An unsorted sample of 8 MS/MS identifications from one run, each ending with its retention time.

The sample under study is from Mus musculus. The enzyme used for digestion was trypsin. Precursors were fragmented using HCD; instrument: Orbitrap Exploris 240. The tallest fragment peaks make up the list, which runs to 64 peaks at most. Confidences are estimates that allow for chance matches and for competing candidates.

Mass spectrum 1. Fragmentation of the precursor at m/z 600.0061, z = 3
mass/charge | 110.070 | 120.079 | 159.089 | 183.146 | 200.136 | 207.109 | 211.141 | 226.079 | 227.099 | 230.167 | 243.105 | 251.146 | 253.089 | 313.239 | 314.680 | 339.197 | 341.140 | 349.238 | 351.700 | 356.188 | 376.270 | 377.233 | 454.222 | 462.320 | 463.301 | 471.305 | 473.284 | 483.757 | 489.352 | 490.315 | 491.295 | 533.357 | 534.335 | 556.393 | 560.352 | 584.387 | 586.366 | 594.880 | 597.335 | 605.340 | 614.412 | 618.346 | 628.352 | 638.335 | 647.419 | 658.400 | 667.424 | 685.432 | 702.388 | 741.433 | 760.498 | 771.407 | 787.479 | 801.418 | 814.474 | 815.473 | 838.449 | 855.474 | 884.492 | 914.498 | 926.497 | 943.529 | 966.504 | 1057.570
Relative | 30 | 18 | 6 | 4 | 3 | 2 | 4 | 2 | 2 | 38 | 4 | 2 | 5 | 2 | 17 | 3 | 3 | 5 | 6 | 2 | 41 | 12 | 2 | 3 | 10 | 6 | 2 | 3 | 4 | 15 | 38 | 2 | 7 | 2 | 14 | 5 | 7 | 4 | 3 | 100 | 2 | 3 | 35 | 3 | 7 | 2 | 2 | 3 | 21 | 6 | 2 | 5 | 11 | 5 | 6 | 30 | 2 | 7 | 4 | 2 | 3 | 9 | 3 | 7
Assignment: [+229.1629]-FIDPLQNLHDK[+229.1629] (99%)
Identified fragments: 110.070 is Imm-H, 120.079 is Imm-F, 183.146 is PL-CO internal, 211.141 is PL internal, 230.167 is whole tag, 243.105 is QN internal, 251.146 is LH internal, 253.089 is HD internal, 314.680 is y3++, 339.197 is PLQ internal, 349.238 is a1, 356.188 is LQN internal, 376.270 is y1, 377.233 is b1, 454.222 is DPLQ internal, 462.320 is a2, 473.284 is y2-H2O, 483.757 is y6-NH3++, 490.315 is b2, 491.295 is y2, 597.335 is y8++, 605.340 is b3, 628.352 is y3, 702.388 is y10-H2O++, 741.433 is y4, 787.479 is a5, 815.473 is b5, 838.449 is y5-NH3, 855.474 is y5, 926.497 is b6-NH3, 943.529 is b6, 966.504 is y6-NH3, 1057.570 is b7
RT: 72.6 min

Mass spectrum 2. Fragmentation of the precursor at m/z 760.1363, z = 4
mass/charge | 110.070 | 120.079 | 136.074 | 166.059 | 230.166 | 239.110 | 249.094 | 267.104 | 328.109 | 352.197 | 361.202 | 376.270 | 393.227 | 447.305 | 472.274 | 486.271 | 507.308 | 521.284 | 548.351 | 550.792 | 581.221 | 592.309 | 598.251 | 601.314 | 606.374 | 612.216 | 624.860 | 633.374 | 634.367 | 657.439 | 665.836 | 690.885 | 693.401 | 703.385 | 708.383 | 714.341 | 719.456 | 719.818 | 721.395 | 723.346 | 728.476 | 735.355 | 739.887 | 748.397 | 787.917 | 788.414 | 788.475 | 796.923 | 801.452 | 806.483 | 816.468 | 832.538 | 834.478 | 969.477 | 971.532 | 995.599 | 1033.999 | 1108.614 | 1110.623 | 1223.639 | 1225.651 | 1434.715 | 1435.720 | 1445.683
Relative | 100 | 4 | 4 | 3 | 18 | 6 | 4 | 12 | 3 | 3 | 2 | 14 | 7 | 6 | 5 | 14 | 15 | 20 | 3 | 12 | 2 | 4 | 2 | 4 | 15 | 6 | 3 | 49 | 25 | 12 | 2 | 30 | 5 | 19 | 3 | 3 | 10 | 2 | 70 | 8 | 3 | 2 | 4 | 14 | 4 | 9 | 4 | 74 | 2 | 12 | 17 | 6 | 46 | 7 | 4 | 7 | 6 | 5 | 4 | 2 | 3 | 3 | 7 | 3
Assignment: [+229.1629]-YQLSIHETEDPN[+0.9840]DNRYLLVMK[+229.1629] (98%)
Identified fragments: 110.070 is Imm-H, 136.074 is Imm-Y, 230.166 is whole tag, 239.110 is HE-CO internal, 249.094 is HE-H2O internal, 267.104 is HE internal, 328.109 is DPN[+0.9840] internal, 376.270 is y1, 393.227 is b1, 486.271 is b6++, 507.308 is y2, 521.284 is b2, 550.792 is b7++, 592.309 is b8-H2O++, 598.251 is PN[+0.9840]DNR internal, 601.314 is b8++, 606.374 is y3, 624.860 is y8-NH3++, 633.374 is y8++, 634.367 is b3, 665.836 is b9++, 690.885 is y9++, 693.401 is a4, 703.385 is b4-H2O, 714.341 is b10-H2O++, 719.456 is y4, 721.395 is b4, 723.346 is b10++, 735.355 is y16+++, 739.887 is y10-NH3++, 748.397 is y10++, 787.917 is y11-H2O++, 788.414 is y11-NH3++, 796.923 is y11++, 806.483 is a5, 816.468 is b5-H2O, 832.538 is y5, 834.478 is b5, 969.477 is y14++, 971.532 is b6, 995.599 is y6, 1033.999 is y15++, 1445.683 is b10
RT: 77.7 min

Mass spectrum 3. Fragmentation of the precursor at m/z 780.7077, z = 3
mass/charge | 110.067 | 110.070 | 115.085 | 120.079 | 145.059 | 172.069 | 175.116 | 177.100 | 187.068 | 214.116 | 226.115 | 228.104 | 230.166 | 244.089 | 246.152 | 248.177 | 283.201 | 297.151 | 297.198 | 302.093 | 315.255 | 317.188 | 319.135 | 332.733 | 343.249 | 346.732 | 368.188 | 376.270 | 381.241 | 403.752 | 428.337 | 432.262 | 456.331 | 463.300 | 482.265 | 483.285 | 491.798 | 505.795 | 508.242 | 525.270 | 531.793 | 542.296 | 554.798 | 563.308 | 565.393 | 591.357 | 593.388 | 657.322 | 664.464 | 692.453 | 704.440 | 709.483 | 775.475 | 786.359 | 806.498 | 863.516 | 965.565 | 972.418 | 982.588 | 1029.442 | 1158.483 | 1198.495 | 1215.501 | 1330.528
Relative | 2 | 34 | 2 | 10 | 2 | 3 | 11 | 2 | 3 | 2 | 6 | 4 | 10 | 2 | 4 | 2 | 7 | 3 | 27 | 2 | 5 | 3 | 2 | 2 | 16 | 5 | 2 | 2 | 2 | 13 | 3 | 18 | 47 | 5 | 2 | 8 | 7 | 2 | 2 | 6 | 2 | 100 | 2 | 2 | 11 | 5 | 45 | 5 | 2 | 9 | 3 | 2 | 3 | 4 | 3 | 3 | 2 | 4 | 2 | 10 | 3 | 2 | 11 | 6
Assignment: [+229.1629]-ILHVNGFN[+0.9840]GEGGEEDPQAAR (99%)
Identified fragments: 110.070 is Imm-H, 120.079 is Imm-F, 172.069 is NG internal, 175.116 is y1, 187.068 is GE internal, 214.116 is VN internal, 226.115 is PQ internal, 230.166 is whole tag, 244.089 is GEG internal, 246.152 is y2, 297.151 is PQA internal, 297.198 is b3++, 302.093 is N[+0.9840]GE internal, 315.255 is a1, 317.188 is y3, 319.135 is NGF internal, 343.249 is b1, 346.732 is b4++, 368.188 is PQAA internal, 403.752 is b5++, 428.337 is a2, 432.262 is b6++, 456.331 is b2, 505.795 is b7++, 525.270 is y5-NH3, 542.296 is y5, 554.798 is b8-NH3++, 563.308 is b8++, 565.393 is a3, 593.388 is b3, 657.322 is y6, 664.464 is a4, 692.453 is b4, 786.359 is y7, 806.498 is b5, 863.516 is b6, 972.418 is y9, 1029.442 is y10, 1158.483 is y11, 1215.501 is y12, 1330.528 is y13
RT: 59.1 min

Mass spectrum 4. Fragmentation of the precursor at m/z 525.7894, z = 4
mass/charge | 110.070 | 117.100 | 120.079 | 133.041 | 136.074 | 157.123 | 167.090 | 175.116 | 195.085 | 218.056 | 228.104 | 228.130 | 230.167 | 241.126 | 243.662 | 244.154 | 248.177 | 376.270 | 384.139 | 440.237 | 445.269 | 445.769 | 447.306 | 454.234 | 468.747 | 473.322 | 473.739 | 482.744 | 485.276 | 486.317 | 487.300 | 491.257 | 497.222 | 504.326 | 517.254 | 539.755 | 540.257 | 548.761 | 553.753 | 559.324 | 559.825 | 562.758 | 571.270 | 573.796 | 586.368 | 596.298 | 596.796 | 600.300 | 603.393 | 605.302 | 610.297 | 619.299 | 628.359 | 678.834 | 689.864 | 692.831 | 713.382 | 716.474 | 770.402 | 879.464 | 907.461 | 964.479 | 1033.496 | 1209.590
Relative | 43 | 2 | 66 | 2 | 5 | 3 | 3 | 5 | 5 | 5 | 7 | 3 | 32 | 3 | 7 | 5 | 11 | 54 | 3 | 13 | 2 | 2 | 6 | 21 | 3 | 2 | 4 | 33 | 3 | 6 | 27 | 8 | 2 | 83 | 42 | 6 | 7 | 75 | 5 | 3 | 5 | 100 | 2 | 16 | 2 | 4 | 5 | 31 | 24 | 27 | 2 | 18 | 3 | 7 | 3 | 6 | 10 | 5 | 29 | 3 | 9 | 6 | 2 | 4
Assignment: TRVQDLGHGC[+57.0215]IFLVQK[+229.1629] (99%)
Identified fragments: 110.070 is Imm-H, 120.079 is Imm-F, 133.041 is Imm-C(cam), 167.090 is GH-CO internal, 195.085 is GH internal, 218.056 is GC[+57.0215] internal, 228.130 is VQ internal, 230.167 is whole tag, 241.126 is b2-NH3, 244.154 is y2-NH3++, 376.270 is y1, 454.234 is b8++, 473.739 is b9-H2O++, 482.744 is b9++, 485.276 is b4, 486.317 is y2-H2O, 487.300 is y2-NH3, 504.326 is y2, 553.753 is b10-H2O++, 562.758 is b10++, 586.368 is y3-NH3, 600.300 is b5, 603.393 is y3, 610.297 is b11-H2O++, 619.299 is b11++, 692.831 is b12++, 713.382 is b6, 716.474 is y4, 770.402 is b7, 879.464 is a8, 907.461 is b8, 964.479 is b9
RT: 55.1 min

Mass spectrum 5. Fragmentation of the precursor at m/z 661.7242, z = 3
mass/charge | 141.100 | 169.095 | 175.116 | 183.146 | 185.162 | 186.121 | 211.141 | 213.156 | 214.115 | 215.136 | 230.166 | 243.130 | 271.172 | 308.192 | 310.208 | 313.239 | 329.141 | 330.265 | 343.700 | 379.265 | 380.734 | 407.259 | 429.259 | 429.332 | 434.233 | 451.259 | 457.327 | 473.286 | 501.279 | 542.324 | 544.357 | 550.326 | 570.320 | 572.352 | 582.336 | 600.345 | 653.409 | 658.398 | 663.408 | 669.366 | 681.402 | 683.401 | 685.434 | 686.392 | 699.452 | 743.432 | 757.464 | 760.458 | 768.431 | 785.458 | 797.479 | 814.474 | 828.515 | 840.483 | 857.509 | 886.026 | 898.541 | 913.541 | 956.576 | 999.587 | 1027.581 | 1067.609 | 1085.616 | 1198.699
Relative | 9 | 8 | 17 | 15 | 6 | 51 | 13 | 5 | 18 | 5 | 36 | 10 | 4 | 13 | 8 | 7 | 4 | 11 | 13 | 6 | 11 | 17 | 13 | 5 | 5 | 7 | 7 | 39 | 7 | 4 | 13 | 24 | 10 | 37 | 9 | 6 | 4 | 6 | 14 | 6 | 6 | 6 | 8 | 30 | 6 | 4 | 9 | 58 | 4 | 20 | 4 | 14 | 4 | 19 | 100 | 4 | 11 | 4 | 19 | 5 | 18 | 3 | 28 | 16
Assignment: NVDK[+229.1629]VLEVPPIVYLR (99%)
Identified fragments: 175.116 is y1, 183.146 is PI-CO internal, 185.162 is VL-CO internal, 186.121 is a2, 211.141 is PI internal, 213.156 is VL internal, 214.115 is b2, 215.136 is LE-CO internal, 230.166 is whole tag, 243.130 is LE internal, 271.172 is y2-NH3, 308.192 is PPI internal, 310.208 is PIV internal, 329.141 is b3, 343.700 is b4++, 380.734 is y6++, 407.259 is VPPI internal, 429.259 is y7++, 429.332 is K[+229.1629]V-CO internal, 434.233 is y3-NH3, 451.259 is y3, 457.327 is K[+229.1629]V internal, 473.286 is DK[+229.1629] internal, 550.326 is y4, 570.320 is PPIVY internal, 572.352 is VDK[+229.1629] internal, 658.398 is a4, 663.408 is y5, 669.366 is b4-NH3, 683.401 is PPIVYL internal, 685.434 is DK[+229.1629]VL internal, 686.392 is b4, 699.452 is K[+229.1629]VLE internal, 743.432 is y6-NH3, 757.464 is a5, 760.458 is y6, 768.431 is b5-NH3, 785.458 is b5, 840.483 is y7-NH3, 857.509 is y7, 898.541 is b6, 956.576 is y8, 999.587 is a7, 1027.581 is b7, 1067.609 is y9-H2O, 1085.616 is y9, 1198.699 is y10
RT: 87.1 min

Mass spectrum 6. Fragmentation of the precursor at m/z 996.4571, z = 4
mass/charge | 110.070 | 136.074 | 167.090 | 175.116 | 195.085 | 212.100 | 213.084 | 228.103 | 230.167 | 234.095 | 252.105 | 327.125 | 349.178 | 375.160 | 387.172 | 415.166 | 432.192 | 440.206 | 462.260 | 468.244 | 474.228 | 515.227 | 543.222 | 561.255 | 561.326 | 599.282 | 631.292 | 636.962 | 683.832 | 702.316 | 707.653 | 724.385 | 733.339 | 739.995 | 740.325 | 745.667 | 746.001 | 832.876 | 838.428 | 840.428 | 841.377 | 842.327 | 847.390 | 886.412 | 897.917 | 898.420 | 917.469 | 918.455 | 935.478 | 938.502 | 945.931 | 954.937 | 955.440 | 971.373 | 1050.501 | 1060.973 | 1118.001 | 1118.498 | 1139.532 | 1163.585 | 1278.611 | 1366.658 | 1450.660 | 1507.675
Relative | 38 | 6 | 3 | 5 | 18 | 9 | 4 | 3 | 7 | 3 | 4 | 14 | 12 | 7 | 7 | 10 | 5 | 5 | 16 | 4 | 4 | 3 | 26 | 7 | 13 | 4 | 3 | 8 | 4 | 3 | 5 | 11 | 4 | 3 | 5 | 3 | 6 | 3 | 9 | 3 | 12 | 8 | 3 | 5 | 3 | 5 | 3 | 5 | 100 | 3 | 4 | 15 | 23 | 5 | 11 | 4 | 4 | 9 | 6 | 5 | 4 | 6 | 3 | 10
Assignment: HGGYQPSDEHK[+229.1629]TDLNPDNLQGGDDLDPNYVLSSR (99%)
Identified fragments: 110.070 is Imm-H, 136.074 is Imm-Y, 167.090 is a2, 175.116 is y1, 195.085 is b2, 212.100 is NP internal, 213.084 is PD internal, 230.167 is whole tag, 234.095 is b3-H2O, 252.105 is b3, 327.125 is NPD internal, 349.178 is y3, 375.160 is PNY internal, 387.172 is a4, 415.166 is b4, 440.206 is DLNP internal, 462.260 is y4, 468.244 is y8++, 474.228 is PNYV internal, 515.227 is a5, 543.222 is b5, 561.255 is b13+++, 561.326 is y5, 631.292 is y11-NH3++, 636.962 is b15+++, 707.653 is b17+++, 724.385 is y6, 733.339 is b11++, 745.667 is b18+++, 746.001 is b18+++ iso1, 838.428 is y7, 841.377 is b13++, 842.327 is b8, 897.917 is b14++, 898.420 is b14++ iso1, 917.469 is y8-H2O, 918.455 is y8-NH3, 935.478 is y8, 945.931 is b15-H2O++, 954.937 is b15++, 955.440 is b15++ iso1, 971.373 is b9, 1050.501 is y9, 1060.973 is b17++, 1118.001 is b18++, 1118.498 is b18++ iso1, 1163.585 is y10, 1278.611 is y11, 1450.660 is y13, 1507.675 is y14
RT: 61.0 min

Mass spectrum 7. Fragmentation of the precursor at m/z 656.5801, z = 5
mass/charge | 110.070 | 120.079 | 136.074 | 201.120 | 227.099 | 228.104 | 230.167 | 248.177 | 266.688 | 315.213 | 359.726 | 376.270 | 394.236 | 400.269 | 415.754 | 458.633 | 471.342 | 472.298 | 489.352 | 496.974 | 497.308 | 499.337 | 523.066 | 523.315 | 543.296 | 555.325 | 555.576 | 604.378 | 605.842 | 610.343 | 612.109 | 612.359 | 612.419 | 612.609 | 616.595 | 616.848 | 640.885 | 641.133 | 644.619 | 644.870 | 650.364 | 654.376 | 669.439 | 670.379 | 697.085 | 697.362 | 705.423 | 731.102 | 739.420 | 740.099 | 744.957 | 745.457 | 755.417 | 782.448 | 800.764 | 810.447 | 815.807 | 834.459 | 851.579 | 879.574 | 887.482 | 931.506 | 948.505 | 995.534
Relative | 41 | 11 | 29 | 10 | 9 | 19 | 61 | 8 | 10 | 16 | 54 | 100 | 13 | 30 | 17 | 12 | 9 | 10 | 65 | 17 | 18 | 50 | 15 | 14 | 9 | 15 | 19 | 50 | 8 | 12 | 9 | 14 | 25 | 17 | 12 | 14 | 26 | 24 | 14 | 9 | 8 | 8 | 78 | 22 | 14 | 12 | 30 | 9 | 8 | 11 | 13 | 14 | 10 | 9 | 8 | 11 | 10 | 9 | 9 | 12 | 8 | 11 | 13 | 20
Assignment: [+229.1629]-GLVLGPIHK[+229.1629]N[+0.9840]QK[+229.1629]DEINETDLK[+229.1629] (95%)
Identified fragments: 110.070 is Imm-H, 230.167 is whole tag, 376.270 is y1, 400.269 is b2, 458.633 is b9+++, 471.342 is a3, 489.352 is y2, 496.974 is b10+++, 497.308 is b10+++ iso1, 499.337 is b3, 604.378 is y3, 610.343 is HK[+229.1629]N[+0.9840] internal, 612.419 is b4, 669.439 is b5, 697.085 is b13+++, 705.423 is y4, 740.099 is b14+++, 744.957 is b10++, 745.457 is b10++ iso1, 800.764 is y14+++, 815.807 is b16+++, 834.459 is y5, 851.579 is a7, 879.574 is b7, 948.505 is y6
RT: 65.3 min

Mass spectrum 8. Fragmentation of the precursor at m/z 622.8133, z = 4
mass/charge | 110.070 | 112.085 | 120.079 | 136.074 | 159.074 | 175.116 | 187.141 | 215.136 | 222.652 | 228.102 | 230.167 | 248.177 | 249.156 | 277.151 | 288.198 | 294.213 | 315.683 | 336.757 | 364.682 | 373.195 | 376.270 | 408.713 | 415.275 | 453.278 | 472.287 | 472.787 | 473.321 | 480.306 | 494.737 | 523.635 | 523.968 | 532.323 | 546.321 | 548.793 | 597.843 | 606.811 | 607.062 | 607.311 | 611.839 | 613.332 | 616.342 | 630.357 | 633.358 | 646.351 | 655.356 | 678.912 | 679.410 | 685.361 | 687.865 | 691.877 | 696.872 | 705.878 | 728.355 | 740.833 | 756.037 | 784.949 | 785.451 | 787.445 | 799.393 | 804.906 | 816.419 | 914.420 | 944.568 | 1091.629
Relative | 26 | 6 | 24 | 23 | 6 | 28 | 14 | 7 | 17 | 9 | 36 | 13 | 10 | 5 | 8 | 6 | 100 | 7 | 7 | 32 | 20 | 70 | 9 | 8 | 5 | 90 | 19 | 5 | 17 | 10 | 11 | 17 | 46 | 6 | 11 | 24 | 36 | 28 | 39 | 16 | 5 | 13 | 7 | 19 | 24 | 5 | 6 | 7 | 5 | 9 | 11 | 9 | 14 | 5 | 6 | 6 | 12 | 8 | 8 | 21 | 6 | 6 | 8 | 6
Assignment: [+229.1629]-K[+229.1629]LEDFMSTM[+15.9949]DAN[+0.9840]GERIR (98%)
Identified fragments: 112.085 is Imm-R-NH3, 120.079 is Imm-F, 175.116 is y1, 222.652 is y3++, 230.167 is whole tag, 288.198 is y2, 294.213 is b1++, 315.683 is y5++, 364.682 is y6-NH3++, 373.195 is y6++, 408.713 is y7++, 415.275 is b3++, 472.787 is b4++, 546.321 is b5++, 606.811 is precursor-CH4SO++++, 607.062 is precursor-CH4SO++++ iso1, 607.311 is precursor-CH4SO++++ iso2, 611.839 is b6++, 613.332 is y5-NH3, 630.357 is y5, 646.351 is b7-H2O++, 655.356 is b7++, 696.872 is b8-H2O++, 705.878 is b8++, 728.355 is y6-NH3, 799.393 is y7-NH3, 816.419 is y7, 914.420 is y8-NH3, 944.568 is b4, 1091.629 is b5
RT: 57.4 min